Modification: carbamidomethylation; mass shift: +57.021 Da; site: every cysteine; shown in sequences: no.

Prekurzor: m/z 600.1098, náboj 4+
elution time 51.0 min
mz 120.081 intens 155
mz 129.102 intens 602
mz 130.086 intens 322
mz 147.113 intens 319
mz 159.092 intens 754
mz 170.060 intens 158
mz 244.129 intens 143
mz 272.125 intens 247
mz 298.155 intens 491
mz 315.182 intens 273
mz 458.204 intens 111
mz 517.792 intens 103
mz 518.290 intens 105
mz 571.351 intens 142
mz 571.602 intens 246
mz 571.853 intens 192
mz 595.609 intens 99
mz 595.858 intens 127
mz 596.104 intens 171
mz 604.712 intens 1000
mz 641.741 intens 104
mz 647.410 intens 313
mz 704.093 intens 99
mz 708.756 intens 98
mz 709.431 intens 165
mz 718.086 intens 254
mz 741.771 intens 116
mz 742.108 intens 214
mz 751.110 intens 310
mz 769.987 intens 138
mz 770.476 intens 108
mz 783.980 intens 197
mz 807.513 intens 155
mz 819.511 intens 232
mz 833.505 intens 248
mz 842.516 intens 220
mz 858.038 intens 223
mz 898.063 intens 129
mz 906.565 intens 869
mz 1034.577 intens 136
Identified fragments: 147.113: y(1), 807.513: y(14)++, 858.038: y(15)++, 906.565: y(16)++, 604.712: y(16)+++, 647.410: y(17)+++, 709.431: y(18)+++, 571.351: y(20)++++, 272.125: b(3), 458.204: b(4), 718.086: b(19)+++, 751.110: b(20)+++, 129.102: y(1)-H2O, 130.086: y(1)-NH3, 244.129: a(3), 595.609: p-H2O++++, 595.858: p-NH3++++, 315.182: internal WK, 120.081: imm. F, 159.092: imm. W, 571.602: y(20)++++ isotope, 571.853: y(20)++++ 2nd isotope, 596.104: p-NH3++++ isotope
ID: DGVWKPTLVILRINRAATFVK, 0.90
Mods: none; Calculated monoisotopic mass: 2396.4056 Da; Share of listed intensity explained: 71%; Cleavages seen: 8 of 20; Protein: Actin-related protein 2/3 complex subunit 1A (ARPC1A, Q92747); Protein positions: 83-103; Taxon: Homo sapiens; Order taken from the database: G2-V3, L8-F19

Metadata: organism=Homo sapiens. Digestion of the proteins employed trypsin. Fragmentation method: HCD.